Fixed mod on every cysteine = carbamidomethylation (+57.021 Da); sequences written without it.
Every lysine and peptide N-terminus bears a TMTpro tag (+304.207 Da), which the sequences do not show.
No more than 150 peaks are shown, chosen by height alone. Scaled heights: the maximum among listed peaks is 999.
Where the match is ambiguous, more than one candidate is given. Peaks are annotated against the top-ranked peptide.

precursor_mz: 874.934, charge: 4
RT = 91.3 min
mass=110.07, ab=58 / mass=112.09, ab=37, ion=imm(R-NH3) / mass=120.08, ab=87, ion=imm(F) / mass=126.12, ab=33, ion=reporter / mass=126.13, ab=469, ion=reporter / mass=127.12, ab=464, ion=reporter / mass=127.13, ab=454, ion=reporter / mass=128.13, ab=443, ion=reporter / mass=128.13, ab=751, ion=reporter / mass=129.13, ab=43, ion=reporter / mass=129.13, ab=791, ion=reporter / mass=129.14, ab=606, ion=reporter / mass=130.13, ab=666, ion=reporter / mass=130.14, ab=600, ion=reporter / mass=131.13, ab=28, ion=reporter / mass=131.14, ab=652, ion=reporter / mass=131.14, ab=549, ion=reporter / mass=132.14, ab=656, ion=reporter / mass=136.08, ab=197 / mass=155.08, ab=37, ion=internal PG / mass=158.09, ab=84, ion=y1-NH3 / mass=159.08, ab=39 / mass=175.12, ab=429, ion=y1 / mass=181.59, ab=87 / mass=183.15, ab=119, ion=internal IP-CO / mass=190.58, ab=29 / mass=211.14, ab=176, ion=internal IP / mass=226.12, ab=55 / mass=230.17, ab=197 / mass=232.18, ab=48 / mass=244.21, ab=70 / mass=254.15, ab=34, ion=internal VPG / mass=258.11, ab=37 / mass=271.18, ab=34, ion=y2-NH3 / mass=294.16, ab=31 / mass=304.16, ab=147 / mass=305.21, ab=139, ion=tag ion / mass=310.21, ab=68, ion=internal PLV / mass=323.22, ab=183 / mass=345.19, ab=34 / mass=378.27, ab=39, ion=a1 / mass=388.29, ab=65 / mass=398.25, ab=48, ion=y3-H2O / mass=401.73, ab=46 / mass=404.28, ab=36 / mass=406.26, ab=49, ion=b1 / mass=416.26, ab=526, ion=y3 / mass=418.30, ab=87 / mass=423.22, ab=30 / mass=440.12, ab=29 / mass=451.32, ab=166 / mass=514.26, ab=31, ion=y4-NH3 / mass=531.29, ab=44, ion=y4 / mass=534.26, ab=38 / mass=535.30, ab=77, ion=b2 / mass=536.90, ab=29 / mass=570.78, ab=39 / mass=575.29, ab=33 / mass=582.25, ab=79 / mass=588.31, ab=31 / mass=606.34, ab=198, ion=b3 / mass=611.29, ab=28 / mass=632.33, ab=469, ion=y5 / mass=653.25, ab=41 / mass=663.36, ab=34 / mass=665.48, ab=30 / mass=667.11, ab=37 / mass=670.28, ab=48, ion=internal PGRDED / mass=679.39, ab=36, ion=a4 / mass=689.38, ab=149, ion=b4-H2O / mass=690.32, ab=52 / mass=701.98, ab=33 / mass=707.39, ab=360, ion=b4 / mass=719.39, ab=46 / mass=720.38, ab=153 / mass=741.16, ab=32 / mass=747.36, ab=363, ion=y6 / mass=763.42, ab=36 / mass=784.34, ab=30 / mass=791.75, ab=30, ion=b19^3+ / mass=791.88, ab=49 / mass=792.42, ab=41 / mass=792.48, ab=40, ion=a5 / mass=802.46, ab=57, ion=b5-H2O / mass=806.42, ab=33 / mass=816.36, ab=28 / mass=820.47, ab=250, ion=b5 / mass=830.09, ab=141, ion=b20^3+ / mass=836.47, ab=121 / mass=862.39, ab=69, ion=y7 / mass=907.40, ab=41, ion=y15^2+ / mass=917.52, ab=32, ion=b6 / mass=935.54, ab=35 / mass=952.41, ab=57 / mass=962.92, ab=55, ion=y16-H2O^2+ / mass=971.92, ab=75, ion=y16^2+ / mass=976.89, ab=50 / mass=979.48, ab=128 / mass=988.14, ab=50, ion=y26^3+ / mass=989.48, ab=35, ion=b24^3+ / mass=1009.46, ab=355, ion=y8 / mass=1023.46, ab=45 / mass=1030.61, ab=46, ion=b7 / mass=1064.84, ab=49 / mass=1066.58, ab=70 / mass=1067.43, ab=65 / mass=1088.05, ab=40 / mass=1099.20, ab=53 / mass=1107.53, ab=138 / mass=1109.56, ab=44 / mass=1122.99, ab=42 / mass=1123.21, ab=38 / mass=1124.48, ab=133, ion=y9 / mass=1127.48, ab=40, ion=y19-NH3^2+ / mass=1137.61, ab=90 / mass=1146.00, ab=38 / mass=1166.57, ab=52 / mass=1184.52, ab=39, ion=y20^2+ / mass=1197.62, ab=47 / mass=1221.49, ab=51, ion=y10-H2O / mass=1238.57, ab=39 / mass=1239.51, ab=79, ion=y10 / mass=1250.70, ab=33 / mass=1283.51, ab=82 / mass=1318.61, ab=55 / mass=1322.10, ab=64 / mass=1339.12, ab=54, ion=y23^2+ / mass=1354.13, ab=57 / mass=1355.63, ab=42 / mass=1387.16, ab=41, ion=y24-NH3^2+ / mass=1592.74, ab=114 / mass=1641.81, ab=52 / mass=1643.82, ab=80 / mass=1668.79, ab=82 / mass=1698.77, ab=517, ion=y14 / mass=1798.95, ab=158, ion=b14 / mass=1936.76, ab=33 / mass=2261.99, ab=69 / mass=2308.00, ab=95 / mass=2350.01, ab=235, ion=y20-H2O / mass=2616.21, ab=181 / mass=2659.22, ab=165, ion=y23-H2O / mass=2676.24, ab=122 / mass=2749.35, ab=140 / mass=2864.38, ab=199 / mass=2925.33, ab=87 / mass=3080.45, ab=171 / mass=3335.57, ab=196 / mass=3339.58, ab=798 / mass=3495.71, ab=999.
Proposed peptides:
1. TEATIPLVPGRDEDFVGRDDFDDTDQLR [near certain, 99%]
Calculated mass: 3495.7079 Da
Share of listed intensity explained: 64%
Backbone bonds with an ion: 20 of 27
From protein: NEDD4 family-interacting protein 1 (Ndfip1, Q8R0W6)
Protein's organism: Mus musculus

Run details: Sample origin: Mus musculus. The sample: material: chondrocytes; extract: total protein (unenriched); fraction: 03. The protease here was trypsin. Instrument = Orbitrap Fusion Lumos.